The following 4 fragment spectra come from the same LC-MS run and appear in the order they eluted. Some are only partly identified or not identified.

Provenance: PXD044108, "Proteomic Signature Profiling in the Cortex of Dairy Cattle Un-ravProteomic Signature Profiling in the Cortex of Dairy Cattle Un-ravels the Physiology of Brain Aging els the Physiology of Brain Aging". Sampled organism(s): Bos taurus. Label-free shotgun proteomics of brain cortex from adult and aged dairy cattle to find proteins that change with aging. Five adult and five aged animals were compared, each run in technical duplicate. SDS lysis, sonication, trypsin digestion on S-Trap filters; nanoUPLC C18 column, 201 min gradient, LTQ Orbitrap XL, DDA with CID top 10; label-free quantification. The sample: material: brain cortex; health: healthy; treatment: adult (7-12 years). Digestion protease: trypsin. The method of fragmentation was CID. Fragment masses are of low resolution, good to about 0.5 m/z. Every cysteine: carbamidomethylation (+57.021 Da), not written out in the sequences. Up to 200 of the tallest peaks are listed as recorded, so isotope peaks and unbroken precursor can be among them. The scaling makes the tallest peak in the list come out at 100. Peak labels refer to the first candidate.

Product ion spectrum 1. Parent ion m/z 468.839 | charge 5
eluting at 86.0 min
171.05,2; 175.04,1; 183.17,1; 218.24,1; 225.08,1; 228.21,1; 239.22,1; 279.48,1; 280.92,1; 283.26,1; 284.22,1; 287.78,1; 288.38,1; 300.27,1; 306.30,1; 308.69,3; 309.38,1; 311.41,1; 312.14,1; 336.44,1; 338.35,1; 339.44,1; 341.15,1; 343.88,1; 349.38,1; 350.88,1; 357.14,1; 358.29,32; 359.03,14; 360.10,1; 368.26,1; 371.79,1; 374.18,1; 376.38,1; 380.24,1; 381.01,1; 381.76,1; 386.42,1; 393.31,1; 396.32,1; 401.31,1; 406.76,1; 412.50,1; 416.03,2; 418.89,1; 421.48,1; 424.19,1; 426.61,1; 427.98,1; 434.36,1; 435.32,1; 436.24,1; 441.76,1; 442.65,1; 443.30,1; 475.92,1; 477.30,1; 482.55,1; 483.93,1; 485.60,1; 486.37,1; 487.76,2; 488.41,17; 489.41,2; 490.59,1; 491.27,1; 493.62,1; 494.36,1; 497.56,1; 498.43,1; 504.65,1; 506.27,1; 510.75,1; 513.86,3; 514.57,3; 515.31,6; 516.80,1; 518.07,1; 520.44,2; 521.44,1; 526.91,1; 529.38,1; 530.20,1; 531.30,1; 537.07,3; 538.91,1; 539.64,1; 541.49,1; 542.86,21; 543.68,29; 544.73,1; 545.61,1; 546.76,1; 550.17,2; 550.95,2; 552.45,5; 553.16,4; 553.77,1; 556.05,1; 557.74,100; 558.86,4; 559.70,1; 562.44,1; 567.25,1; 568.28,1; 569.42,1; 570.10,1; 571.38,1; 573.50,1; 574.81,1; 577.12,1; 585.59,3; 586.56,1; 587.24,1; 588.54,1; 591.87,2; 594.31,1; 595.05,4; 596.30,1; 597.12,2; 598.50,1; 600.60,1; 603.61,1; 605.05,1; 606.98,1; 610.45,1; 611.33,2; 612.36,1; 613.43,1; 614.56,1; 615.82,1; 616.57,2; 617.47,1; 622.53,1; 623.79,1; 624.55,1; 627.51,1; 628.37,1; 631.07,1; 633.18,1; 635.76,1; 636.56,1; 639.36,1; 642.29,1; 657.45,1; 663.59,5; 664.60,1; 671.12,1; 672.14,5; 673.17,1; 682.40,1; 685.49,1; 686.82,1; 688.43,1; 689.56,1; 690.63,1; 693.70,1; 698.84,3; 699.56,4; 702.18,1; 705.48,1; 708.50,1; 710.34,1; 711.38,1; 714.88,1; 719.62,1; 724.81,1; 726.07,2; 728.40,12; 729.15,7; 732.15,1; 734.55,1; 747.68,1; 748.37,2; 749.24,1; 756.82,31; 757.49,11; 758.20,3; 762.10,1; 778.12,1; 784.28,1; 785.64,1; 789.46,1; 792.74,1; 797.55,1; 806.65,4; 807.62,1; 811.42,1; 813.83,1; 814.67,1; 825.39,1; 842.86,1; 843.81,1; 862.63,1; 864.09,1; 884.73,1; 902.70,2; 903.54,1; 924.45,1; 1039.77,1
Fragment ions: no ion series assigned
Putative peptide: no reliable match

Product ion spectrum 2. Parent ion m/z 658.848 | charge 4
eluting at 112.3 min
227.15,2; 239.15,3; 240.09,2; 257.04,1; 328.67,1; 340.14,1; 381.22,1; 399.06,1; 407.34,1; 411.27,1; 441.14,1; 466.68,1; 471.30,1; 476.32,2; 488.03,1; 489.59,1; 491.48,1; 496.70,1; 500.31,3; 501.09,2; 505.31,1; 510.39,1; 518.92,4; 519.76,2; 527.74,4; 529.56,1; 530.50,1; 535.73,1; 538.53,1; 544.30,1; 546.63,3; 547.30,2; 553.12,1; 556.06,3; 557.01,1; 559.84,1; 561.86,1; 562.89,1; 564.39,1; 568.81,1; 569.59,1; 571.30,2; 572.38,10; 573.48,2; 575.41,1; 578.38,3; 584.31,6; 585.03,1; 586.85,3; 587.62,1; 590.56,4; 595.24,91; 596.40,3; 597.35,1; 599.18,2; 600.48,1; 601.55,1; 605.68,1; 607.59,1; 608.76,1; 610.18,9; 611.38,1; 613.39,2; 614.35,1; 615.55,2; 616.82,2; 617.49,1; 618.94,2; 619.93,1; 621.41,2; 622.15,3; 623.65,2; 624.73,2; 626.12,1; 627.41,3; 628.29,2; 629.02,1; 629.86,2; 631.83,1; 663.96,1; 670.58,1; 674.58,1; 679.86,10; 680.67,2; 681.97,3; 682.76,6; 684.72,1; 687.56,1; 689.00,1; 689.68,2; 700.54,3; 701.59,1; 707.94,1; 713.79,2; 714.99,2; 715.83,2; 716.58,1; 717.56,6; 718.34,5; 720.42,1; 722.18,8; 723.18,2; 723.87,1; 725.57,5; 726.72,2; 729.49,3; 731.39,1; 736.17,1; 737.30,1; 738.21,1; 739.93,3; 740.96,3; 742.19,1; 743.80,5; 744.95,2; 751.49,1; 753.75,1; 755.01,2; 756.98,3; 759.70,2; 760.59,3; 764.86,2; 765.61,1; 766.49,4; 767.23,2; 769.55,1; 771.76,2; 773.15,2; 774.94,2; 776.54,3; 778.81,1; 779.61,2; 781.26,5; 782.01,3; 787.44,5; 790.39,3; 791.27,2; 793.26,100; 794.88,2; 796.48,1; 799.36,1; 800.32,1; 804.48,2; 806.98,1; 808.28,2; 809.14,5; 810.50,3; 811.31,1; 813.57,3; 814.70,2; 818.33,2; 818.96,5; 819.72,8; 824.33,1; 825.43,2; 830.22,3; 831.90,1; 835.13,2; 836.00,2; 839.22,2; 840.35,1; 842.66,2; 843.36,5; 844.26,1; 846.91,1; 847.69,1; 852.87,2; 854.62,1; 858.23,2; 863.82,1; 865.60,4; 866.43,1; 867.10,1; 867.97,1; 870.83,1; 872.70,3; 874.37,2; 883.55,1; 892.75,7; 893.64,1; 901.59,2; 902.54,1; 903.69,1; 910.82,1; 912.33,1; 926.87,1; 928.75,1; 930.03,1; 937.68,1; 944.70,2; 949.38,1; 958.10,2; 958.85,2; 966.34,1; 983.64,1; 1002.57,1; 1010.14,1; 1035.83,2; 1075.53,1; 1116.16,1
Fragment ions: y5 = 572.38, y6 +K = 700.54, y7 +L = 813.57, y15++ = 818.96, y19+++ = 679.86, b2-H2O = 239.15, y5 iso1 = 573.48, y6 iso1 = 701.59, y7 iso1 = 814.70
Putative peptide: QQPELASELGHSLNESVLKPAQEK
Certainty: good
Other contenders: nothing close
Calculated mass: 2631.3504 Da
Explained intensity: 7%
Cleavages seen: 5 of 23

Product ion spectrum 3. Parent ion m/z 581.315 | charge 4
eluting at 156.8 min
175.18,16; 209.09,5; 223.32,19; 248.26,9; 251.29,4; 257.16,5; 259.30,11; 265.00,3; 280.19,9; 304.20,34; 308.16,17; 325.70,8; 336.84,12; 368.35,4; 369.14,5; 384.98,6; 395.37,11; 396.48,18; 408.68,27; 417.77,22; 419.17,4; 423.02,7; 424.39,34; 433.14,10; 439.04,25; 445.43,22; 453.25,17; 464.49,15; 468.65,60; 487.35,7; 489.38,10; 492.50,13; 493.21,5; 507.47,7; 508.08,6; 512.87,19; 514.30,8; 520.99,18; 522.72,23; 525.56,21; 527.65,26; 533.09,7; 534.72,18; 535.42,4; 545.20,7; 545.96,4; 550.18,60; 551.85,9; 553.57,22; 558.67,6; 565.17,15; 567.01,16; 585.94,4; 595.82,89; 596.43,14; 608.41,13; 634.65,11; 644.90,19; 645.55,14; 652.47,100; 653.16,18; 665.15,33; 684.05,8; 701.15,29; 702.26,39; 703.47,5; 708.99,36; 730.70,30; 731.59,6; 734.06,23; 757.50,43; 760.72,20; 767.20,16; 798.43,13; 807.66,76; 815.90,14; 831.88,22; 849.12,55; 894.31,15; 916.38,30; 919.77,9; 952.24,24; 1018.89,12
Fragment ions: no ion series assigned
Putative peptide: no reliable match

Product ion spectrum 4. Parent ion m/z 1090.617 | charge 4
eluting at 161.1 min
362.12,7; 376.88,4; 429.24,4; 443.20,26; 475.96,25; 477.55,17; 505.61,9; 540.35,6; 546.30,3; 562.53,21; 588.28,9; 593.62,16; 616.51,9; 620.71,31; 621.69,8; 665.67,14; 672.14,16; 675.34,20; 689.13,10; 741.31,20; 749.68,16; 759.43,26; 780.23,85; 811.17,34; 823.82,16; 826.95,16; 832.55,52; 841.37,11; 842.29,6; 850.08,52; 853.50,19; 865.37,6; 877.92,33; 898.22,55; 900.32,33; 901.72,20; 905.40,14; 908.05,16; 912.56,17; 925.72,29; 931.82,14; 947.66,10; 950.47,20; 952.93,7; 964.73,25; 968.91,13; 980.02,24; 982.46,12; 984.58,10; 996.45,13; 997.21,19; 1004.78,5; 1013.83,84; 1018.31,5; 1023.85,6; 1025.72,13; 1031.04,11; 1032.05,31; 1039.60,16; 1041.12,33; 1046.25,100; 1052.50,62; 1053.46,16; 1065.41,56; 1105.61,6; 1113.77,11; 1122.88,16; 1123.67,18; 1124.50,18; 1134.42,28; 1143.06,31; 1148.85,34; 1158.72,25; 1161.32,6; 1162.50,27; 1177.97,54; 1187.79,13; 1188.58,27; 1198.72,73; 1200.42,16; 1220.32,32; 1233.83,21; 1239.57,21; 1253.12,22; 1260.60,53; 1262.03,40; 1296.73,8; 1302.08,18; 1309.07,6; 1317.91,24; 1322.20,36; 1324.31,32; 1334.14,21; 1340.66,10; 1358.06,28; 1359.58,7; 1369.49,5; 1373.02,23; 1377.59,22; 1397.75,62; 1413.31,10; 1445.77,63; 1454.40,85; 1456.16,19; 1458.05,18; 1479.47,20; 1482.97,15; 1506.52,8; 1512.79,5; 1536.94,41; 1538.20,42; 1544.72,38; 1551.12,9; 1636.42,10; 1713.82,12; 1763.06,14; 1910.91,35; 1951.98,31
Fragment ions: no ion series assigned
Putative peptide: not identified